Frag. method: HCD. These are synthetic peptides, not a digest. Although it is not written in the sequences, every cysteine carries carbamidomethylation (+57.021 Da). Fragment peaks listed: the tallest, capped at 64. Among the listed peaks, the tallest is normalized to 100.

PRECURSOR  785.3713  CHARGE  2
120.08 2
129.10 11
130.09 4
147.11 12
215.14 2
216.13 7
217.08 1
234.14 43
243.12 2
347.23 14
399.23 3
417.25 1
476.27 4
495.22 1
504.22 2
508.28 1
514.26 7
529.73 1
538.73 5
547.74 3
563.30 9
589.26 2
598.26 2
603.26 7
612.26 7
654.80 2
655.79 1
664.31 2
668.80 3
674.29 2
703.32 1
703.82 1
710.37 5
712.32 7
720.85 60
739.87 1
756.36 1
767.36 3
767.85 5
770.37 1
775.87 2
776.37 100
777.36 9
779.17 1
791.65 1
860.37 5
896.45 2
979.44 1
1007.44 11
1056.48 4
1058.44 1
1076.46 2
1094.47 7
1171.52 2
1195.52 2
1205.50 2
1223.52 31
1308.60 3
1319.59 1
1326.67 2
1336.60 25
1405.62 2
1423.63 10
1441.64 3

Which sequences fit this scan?
EIRDCWFSEISK
Conf.: 99%

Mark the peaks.
147.11 y1, 234.14 y2, 347.23 y3, 476.27 y4, 563.30 y5, 710.37 y6, 896.45 y7, 1056.48 y8, 1171.52 y9, 664.31 y10²⁺, 720.85 y11²⁺, 399.23 b3, 514.26 b4, 674.29 b5, 860.37 b6, 1007.44 b7, 504.22 b7²⁺, 1094.47 b8, 547.74 b8²⁺, 1223.52 b9, 612.26 b9²⁺, 1336.60 b10, 668.80 b10²⁺, 1423.63 b11, 712.32 b11²⁺, 129.10 y1-H2O, 130.09 y1-NH3, 216.13 y2-H2O, 655.79 y10-NH3²⁺, 495.22 b7-H2O²⁺, 1076.46 b8-H2O, 538.73 b8-H2O²⁺, 1205.50 b9-H2O, 603.26 b9-H2O²⁺, 1405.62 b11-H2O, 703.32 b11-H2O²⁺, 215.14 a2, 979.44 a7, 1195.52 a9, 1308.60 a10, 776.37 prec-H2O²⁺, 217.08 internal SE, 120.08 imm. F, 703.82 b11-H2O²⁺ isotope

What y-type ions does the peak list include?
y1, y2, y3, y4, y5, y6, y7, y8, y9, y10 and y11.

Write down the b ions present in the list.
b3, b4, b5, b6, b7, b8, b9, b10 and b11.

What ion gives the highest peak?
m/z: 776.37 | Ion: prec-H2O²⁺ | Description: the whole peptide after loss of water